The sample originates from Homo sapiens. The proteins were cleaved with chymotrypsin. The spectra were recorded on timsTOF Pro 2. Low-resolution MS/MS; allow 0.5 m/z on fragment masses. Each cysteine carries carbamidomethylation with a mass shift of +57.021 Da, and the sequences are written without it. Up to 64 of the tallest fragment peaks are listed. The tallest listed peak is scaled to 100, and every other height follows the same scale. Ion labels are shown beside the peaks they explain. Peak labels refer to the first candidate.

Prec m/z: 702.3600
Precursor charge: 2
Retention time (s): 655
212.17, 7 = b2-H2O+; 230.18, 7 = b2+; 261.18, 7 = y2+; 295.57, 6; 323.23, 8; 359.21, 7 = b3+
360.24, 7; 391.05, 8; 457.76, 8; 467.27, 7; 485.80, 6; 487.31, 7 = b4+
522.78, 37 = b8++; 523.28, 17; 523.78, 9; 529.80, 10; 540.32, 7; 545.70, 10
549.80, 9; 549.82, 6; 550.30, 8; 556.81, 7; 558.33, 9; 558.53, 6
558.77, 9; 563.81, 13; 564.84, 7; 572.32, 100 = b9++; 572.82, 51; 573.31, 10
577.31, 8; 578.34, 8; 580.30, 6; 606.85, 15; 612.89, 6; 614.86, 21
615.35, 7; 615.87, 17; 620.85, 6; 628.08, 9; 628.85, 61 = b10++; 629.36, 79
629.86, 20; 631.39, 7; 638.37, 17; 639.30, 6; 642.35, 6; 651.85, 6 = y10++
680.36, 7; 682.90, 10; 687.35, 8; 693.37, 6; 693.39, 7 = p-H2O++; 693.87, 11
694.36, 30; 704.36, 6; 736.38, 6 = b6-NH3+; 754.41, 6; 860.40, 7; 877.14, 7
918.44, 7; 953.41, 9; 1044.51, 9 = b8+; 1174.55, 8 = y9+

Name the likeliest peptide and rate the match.
  TKEKEHYQVLE - 99%

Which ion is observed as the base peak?
That's b9++ at m/z 572.32, in other words the first 9 residues (TKEKEHYQV), charge 2+.

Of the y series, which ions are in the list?
y2, y9 and y10.

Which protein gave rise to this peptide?
Kinectin (KTN1, Q86UP2), residues 1347 to 1357.

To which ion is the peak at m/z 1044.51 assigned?
The m/z 1044.51 peak is b8+, meaning the first 8 residues (TKEKEHYQ), charge 1+.